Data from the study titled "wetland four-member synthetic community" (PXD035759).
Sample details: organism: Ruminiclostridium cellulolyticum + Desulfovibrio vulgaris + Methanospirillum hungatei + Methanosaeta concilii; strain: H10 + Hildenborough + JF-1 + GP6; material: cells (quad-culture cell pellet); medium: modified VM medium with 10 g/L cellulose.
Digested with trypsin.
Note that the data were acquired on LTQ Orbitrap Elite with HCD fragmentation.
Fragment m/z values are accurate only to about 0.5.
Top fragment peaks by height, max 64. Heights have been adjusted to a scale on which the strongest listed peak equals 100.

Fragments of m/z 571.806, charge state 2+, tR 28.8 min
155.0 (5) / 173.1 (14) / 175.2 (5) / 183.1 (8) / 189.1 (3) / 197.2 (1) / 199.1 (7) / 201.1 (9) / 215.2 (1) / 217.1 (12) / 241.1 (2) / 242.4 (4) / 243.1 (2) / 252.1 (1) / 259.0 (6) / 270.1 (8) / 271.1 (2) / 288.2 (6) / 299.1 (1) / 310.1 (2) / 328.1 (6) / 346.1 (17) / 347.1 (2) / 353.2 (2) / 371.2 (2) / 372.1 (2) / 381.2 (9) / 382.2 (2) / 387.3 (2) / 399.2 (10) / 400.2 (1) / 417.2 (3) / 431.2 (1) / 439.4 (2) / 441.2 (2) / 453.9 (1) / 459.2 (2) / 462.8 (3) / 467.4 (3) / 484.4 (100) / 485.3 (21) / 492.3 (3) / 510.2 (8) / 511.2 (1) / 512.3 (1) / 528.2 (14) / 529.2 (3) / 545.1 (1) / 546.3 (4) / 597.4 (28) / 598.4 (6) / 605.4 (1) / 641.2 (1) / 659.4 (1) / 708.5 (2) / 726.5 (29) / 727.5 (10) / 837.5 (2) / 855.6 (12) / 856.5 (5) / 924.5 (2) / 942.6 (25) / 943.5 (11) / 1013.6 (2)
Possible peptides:
  EASEEIPVLR: 99%
Modified residues: none
Formula: C49H83N13O18
Calculated mass: 1141.5979 Da
Matched intensity: 72%
Bond coverage: 7 of 9
Precursor neutral mass: 1141.597 Da
Order taken from the database: E1-A2, V8-L9
Peak annotations:
175.2 → y1
387.3 → y3
484.4 → y4
597.4 → y5
726.5 → y6
855.6 → y7
942.6 → y8
201.1 → b2
417.2 → b4
546.3 → b5
659.4 → b6
467.4 → y4-NH3
462.8 → y8-H2O(2+)
183.1 → b2-H2O
270.1 → b3-H2O
399.2 → b4-H2O
528.2 → b5-H2O
173.1 → a2
400.2 → b4-H2O iso1
485.3 → y4 iso1
529.2 → b5-H2O iso1
598.4 → y5 iso1
727.5 → y6 iso1
856.5 → y7 iso1
943.5 → y8 iso1